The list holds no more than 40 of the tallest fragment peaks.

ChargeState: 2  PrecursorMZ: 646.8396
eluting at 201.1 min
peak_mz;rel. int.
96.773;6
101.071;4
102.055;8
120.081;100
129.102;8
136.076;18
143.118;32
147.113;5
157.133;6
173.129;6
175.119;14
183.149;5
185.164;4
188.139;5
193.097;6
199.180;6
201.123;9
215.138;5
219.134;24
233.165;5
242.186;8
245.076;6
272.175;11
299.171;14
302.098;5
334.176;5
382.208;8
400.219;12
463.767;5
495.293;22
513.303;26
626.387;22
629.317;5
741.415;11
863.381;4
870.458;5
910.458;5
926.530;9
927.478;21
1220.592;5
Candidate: [Carbamidomethyl]-LQTLIDEGFLS [favoured]
Measured neutral mass: 1291.665 Da
Interpreted peaks: 120.081 immonium F, 143.118 a1, 513.303 b4, 219.134 y2, 626.387 b5, 495.293 b4-18, 927.478 b8, 299.171 b2, 400.219 b3, 741.415 b6, 201.123 y2-18, 382.208 b3-18, 102.055 immonium E, 245.076 int(DE), 215.138 int(TL), 870.458 b7, 910.458 b8-17, 302.098 int(DEG), 101.071 immonium Q

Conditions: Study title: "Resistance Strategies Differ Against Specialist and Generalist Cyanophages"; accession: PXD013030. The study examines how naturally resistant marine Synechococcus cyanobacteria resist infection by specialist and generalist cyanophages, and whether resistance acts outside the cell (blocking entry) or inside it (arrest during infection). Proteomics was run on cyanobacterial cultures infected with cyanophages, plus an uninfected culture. The sample: organism: Synechococcus; treatment: cyanophage infection. Proteolysis: trypsin. The measurements used Q Exactive as the mass spectrometer and HCD for fragmentation.